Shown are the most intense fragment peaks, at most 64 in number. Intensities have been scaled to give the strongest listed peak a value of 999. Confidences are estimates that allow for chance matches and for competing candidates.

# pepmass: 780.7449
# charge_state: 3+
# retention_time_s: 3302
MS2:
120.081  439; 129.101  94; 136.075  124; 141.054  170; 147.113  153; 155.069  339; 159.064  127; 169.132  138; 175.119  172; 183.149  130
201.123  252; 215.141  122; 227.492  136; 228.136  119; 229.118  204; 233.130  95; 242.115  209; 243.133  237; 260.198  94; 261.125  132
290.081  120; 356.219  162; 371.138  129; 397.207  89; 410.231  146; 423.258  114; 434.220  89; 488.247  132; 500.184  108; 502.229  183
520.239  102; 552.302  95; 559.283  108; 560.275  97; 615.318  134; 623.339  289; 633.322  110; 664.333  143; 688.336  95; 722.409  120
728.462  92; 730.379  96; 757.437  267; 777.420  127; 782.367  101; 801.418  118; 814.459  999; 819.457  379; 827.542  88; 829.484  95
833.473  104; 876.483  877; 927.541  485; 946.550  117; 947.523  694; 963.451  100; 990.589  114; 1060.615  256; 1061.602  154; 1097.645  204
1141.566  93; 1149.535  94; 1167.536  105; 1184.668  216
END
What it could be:
  GTTPYVQAFDSLLAGPVAEYLK - confident
Modifications: none
Elemental formula: C109H166N24O33
Precursor error: +3.4 ppm
Cleavages seen: 12 of 21
From protein: Adenylyl cyclase-associated protein 1 (CAP1, Q3SYV4)
Position in protein: 39-60
Protein's organism: Bos taurus
Observed mass: 2339.213 Da
Peak annotations: {"y8": 876.48, "y9": 947.52, "immonium F": 120.08, "y7": 819.46, "y5": 623.34, "y10": 1060.62, "b3-H2O": 242.12, "b5-H2O": 502.23, "y1": 147.11, "y7²⁺": 410.23, "internal PYVQ": 488.25, "immonium Y": 136.08, "y6": 722.41, "y3": 423.26, "internal PYVQA": 559.28, "b11": 1167.54, "b5": 520.24, "y4": 552.30, "y2": 260.20, "b11-H2O": 1149.54, "y1-H2O": 129.10, "internal PVAE": 397.21}

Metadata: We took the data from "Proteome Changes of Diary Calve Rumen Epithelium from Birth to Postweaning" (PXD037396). Organism: Bos taurus. Conditions of this sample: strain: Holstein; material: rumen epithelium. Protein digestion was performed with trypsin. Measured on Q Exactive HF (HCD).